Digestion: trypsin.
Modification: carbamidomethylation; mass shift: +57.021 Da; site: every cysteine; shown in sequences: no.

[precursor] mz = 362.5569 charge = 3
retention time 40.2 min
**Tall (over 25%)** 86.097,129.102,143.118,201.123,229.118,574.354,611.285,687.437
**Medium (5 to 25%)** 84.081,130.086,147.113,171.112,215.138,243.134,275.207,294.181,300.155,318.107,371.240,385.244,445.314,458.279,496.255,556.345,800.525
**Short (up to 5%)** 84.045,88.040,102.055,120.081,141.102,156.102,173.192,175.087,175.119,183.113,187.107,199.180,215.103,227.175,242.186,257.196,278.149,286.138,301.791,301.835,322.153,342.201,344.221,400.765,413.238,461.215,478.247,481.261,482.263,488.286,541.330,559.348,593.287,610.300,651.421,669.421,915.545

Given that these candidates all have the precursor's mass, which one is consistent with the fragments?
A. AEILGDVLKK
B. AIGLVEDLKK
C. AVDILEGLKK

C, AVDILEGLKK. The b and y ions that match come to 2 for A, 2 for B and 12 for C.

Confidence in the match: near certain
Ions assigned: imm. E-H2O = 84.045, imm. K-NH3 = 84.081, imm. L/I = 86.097, imm. D = 88.040, imm. E = 102.055, y1-H2O = 129.102, y1-NH3 = 130.086, a2 = 143.118, y1 = 147.113, b2 = 171.112, VD-CO internal = 187.107, IL-CO internal = 199.180, DI-CO internal = 201.123, VD internal = 215.103, LE-CO internal = 215.138, IL internal = 227.175, DI internal = 229.118, LK internal = 242.186, LE internal = 243.134, y2-H2O = 257.196, y2 = 275.207, b3 = 286.138, LEG internal = 300.155, DIL internal = 342.201, y6 2+ = 344.221, y7 2+ = 400.765, ILEG internal = 413.238, y4 = 445.314, y8 2+ = 458.279, y5-H2O = 556.345, y5 = 574.354, y6-H2O = 669.421, y6 = 687.437, y7 = 800.525, y8 = 915.545